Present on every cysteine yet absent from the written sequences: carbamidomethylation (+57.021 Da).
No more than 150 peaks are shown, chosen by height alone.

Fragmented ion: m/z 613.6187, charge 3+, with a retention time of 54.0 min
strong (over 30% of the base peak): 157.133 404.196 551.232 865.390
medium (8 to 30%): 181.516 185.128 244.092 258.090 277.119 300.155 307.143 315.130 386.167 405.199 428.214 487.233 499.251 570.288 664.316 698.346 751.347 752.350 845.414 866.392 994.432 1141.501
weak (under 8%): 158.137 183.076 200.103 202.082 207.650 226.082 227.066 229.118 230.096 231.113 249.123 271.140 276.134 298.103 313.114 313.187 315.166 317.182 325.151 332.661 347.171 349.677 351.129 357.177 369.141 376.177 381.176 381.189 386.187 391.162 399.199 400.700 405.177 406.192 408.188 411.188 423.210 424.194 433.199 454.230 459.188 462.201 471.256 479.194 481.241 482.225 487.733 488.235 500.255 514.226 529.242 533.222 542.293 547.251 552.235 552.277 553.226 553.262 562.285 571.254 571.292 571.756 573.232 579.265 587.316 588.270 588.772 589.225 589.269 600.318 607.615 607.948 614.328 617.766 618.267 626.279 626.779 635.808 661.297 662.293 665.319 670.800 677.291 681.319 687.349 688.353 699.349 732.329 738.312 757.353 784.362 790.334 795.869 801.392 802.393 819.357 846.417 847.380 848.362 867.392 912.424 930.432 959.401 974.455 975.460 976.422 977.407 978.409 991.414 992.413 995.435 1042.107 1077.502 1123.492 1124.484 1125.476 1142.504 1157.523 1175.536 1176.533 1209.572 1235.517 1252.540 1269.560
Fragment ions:
y2 +CK: 307.143
y3 +P: 404.196
y4 +M(ox): 551.232
y5 +I: 664.316
y5 2+: 332.661
y6 +S: 751.347
y6 2+: 376.177
y7 +N: 865.390
y7 2+: 433.199
y8 +E: 994.432
y9 +F: 1141.501
y9 2+: 571.254
y10 +Q: 1269.560
y11 2+ +A: 670.800
b2 +AL: 185.128
b3 +D: 300.155
b4 +Q: 428.214
b5 +A: 499.251
b6 +A: 570.288
b7 +Q: 698.346
b8 +F: 845.414
b9 +E: 974.455
b11 +NS: 1175.536
y3-H2O: 386.187
y4-CH4SO: 487.233
y4-H2O: 533.222
y5-CH4SO: 600.318
y6-CH4SO: 687.349
y7-CH4SO: 801.392
y7-H2O: 847.380
y7-NH3: 848.362
y7-H2O 2+: 424.194
y8-CH4SO: 930.432
y8-H2O: 976.422
y8-NH3: 977.407
y9-CH4SO: 1077.502
y9-H2O: 1123.492
y9-NH3: 1124.484
y10-NH3: 1252.540
y10-H2O 2+: 626.279
y14-NH3 2+: 819.357
b4-NH3: 411.188
b5-H2O: 481.241
b5-NH3: 482.225
b6-H2O: 552.277
b6-NH3: 553.262
b7-NH3: 681.319
b11-H2O: 1157.523
a2: 157.133
a5: 471.256
a6: 542.293
precursor-H2O 3+: 607.615
QA internal: 200.103
NS internal: 202.082
LD internal: 229.118
PC-CO internal: 230.096
DQ internal: 244.092
FE-CO internal: 249.123
PC internal: 258.090
QAA internal: 271.140
QF internal: 276.134
FE internal: 277.119
DQA internal: 315.130
NSI internal: 315.166
AQF internal: 347.171
LDQ internal: 357.177
DQAA internal: 386.167
FEN internal: 391.162
QAAQ internal: 399.199
QFE internal: 405.177
NSIM(ox) internal: 462.201
a2 13C: 158.137
y3 13C: 405.199
y4-CH4SO 13C: 488.235
b5 13C: 500.255
y4 13C: 552.235
b6 13C: 571.292
y9 2+ 13C: 571.756
precursor-H2O 3+ 13C: 607.948
y10-H2O 2+ 13C: 626.779
y5 13C: 665.319
y6-CH4SO 13C: 688.353
b7 13C: 699.349
y6 13C: 752.350
y7-CH4SO 13C: 802.393
b8 13C: 846.417
y7 13C: 866.392
y7 13C2: 867.392
b9 13C: 975.460
y8-NH3 13C: 978.409
y8 13C: 995.435
y9 13C: 1142.504
b11 13C: 1176.533
Ranked matches:
1) ALDQAAQFENSIM(ox)PCK | confident
PTMs: oxidation on M13
Calculated mass: 1837.8339 Da
Cleavages seen: 13 of 15
From protein: adenylate kinase (CHLRE_01g029750v5, A0A2K3E6L7)
Species: Chlamydomonas reinhardtii
Neutral mass: 1837.834 Da
Residues whose order the peaks leave open: A1-L2, C15-K16

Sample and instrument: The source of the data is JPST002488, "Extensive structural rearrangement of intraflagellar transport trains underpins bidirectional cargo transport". Sample: Chlamydomonas reinhardtii. Sample details: strain: CC-4422 (dhc1b-3, mt+); genotype: dhc1b-3 temperature-sensitive dynein-2 heavy chain mutant; material: cilia; treatment: 34 °C for 10 hours, in situ DSSO cross-linking; medium: Tris-acetate-phosphate (TAP); extract: DSSO cross-linked peptides, size exclusion chromatography fraction; fraction: SEC C4. Protease for the digest: trypsin. The measurements were made on Orbitrap Eclipse.